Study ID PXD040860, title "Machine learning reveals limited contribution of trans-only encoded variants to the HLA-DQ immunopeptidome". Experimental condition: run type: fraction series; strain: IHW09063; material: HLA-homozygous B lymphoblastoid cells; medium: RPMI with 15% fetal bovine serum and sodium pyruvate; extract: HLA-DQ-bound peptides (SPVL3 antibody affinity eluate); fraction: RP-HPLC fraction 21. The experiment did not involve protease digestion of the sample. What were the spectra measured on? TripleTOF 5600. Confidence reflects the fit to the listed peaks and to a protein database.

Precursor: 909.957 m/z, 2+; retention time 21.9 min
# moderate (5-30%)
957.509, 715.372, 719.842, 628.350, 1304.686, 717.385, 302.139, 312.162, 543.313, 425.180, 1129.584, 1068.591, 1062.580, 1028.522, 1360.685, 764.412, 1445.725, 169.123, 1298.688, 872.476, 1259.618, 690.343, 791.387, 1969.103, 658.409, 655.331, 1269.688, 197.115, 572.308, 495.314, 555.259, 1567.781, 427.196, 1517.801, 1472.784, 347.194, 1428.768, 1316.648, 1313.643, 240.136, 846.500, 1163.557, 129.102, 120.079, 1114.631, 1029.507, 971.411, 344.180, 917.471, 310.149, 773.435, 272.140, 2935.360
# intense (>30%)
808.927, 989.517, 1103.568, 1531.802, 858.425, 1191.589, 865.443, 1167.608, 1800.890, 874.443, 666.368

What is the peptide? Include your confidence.
1. SDVGEFRAVTELGRPDA - 0.99

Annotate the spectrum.
628.350 y6, 858.425 y8, 957.509 y9, 1028.522 y10, 666.368 y12++, 808.927 y15++, 302.139 b3, 791.387 b7, 1191.589 b11, 1304.686 b12, 1517.801 b14, 865.443 b16++, 1167.608 y11-NH3, 120.079 F immonium

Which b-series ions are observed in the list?
b3, b7, b11, b12, b14 and b16.

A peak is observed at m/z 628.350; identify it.
m/z: 628.350 | Ion: y6 | Description: the last 6 residues (LGRPDA), charge 1+

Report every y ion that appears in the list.
y6, y8, y9, y10, y12 and y15.